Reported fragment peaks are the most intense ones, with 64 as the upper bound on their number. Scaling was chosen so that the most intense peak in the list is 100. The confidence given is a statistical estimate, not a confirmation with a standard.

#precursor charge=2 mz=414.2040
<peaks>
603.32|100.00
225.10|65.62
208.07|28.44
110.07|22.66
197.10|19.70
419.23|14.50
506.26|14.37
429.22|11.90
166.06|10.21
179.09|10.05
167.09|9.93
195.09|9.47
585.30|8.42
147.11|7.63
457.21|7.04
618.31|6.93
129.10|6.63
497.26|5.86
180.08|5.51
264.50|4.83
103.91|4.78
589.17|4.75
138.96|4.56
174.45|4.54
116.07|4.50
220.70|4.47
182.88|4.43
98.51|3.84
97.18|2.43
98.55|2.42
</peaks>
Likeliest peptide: SHPSGSGAK
Est. probability: 99%
Alternative assignments: none
PTMs: none
Matched intensity: 65%
Bond coverage: 4 of 8
Species: Homo sapiens
Order not fixed by the main ion series: S1-H2, G5-A8
Peak assignments:
<peaks>
603.32|100.00 "y7"
225.10|65.62 "b2"
208.07|28.44 "n/a"
110.07|22.66 "immonium H"
197.10|19.70 "a2"
419.23|14.50 "y5"
506.26|14.37 "y6"
429.22|11.90 "n/a"
166.06|10.21 "n/a"
179.09|10.05 "n/a"
167.09|9.93 "n/a"
195.09|9.47 "n/a"
585.30|8.42 "y7-H2O"
147.11|7.63 "y1"
457.21|7.04 "internal-PSGSGA"
618.31|6.93 "n/a"
129.10|6.63 "y1-H2O"
497.26|5.86 "n/a"
180.08|5.51 "n/a"
264.50|4.83 "n/a"
103.91|4.78 "n/a"
589.17|4.75 "n/a"
138.96|4.56 "n/a"
174.45|4.54 "n/a"
116.07|4.50 "n/a"
220.70|4.47 "n/a"
182.88|4.43 "n/a"
98.51|3.84 "n/a"
97.18|2.43 "n/a"
98.55|2.42 "n/a"
</peaks>

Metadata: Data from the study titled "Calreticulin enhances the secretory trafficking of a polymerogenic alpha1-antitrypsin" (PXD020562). Material from Homo sapiens was analysed. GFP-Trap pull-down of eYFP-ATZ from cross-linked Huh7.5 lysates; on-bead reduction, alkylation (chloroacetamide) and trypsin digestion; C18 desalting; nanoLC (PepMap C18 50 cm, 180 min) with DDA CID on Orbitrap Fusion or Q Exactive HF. Experimental condition: strain: Huh7.5; material: hepatoma cells; treatment: transfected with eYFP-ATZ; extract: GFP-Trap pull-down of eYFP-ATZ. enzyme=trypsin. Fragmentation used: HCD.